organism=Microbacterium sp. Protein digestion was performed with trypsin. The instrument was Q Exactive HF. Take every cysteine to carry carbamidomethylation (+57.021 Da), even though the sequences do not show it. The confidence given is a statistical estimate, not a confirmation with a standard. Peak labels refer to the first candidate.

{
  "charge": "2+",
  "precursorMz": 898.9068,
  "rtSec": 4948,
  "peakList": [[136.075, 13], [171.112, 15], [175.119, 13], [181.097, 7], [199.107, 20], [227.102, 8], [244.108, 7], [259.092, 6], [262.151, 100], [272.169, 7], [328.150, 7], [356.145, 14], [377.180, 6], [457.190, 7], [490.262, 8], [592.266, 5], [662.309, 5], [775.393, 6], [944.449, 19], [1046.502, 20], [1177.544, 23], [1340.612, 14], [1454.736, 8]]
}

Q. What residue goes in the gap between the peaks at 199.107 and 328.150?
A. They sit 129.043 apart, and that matches glutamate (E) (residue mass 129.043).

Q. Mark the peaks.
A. 175.119 y(1), 262.151 y(2), 377.180 y(3), 490.262 y(4), 662.309 y(6), 775.393 y(7), 1046.502 y(10), 1177.544 y(11), 1340.612 y(12), 199.107 b(2), 328.150 b(3), 457.190 b(4), 181.097 b(2)-H2O, 171.112 a(2), 227.102 internal PE, 259.092 internal EE, 356.145 internal PEE, 136.075 imm(Y)

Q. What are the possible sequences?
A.
1. TPEEYMGDVIGDLN(deam)SR: 0.99

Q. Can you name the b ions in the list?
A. b2, b3 and b4.

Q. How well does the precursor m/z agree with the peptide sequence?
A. Expected m/z 898.9040; deviation +3.1 ppm.

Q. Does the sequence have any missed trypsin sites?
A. No missed cleavages.